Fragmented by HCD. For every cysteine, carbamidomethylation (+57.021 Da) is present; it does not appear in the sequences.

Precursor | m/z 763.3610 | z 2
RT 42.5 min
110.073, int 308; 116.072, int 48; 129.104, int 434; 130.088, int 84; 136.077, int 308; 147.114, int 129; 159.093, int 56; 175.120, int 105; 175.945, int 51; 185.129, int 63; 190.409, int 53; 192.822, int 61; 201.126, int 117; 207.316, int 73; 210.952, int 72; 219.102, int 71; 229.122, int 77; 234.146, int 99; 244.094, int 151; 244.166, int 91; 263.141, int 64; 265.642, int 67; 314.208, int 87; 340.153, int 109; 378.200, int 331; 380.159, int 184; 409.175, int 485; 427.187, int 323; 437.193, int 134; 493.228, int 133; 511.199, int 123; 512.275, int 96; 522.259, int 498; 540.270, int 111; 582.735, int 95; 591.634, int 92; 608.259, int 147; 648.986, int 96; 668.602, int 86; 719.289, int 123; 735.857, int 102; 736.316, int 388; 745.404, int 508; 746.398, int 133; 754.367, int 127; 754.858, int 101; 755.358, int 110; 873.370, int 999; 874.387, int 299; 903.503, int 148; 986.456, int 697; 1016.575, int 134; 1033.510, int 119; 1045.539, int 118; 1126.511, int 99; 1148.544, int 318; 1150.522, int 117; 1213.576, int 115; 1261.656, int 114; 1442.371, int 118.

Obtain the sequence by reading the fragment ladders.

Since the precursor at m/z 763.3610 has charge 2+, its neutral mass is 1524.707 Da.

y ions in order from the C-terminus, measured from water plus a proton (19.018):
y1 147.114: +128.096 = K
y2 234.146: +87.032 = S
y4 378.200: +144.054 = a mass that would fit G + S
y5 493.228: +115.028 = D
y6 608.259: +115.031 = D
y7 736.316: +128.057 = Q
y8 873.370: +137.054 = H
y9 986.456: +113.086 = L/I
Between the last y ion and the whole peptide (MH+): 539.26 = residues not identified by this step

From a start of one proton (1.007), the b ions read from the N-terminal end:
b? 340.153: +339.146 = residues not identified by this step
b? 427.187: +87.034 = S
b? 540.270: +113.083 = L/I
b? 1033.510: +493.240 = residues not identified by this step
b? 1148.544: +115.034 = D

Result: <gap 339.146>SLLHQDD<gap 144.054>SK, incomplete where a mass is shown. Any L could be I.

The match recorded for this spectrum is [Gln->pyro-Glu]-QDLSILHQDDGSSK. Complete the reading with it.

339.146 Da is [Gln->pyro-Glu]-QDL, whose residues add up to 339.143.
144.054 Da is GS, whose residues add up to 144.053.
Peptide mass: 1524.706 Da (calculated).

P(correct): 0.99
Peak labels: y(8) 873.370; y(9) 986.456; b(5)-H2O 522.259; b(4)-H2O 409.175; y(1)-H2O 129.104; y(7) 736.316; y(4) 378.200; b(4) 427.187; b(10) 1148.544; Imm-H 110.073; internal-QD 244.094; y(6) 608.259; y(8)++ 437.193; y(5) 493.228; y(1) 147.114; parent-H2O++ 754.367; y(7)-NH3 719.289; b(9) 1033.510; internal-LS 201.126; b(5) 540.270; parent-NH3++ 13C 755.358; b(3) 340.153; parent-NH3++ 754.858; y(2) 234.146; a(5) 512.275; internal-LSI 314.208; y(1)-NH3 130.088; internal-DL 229.122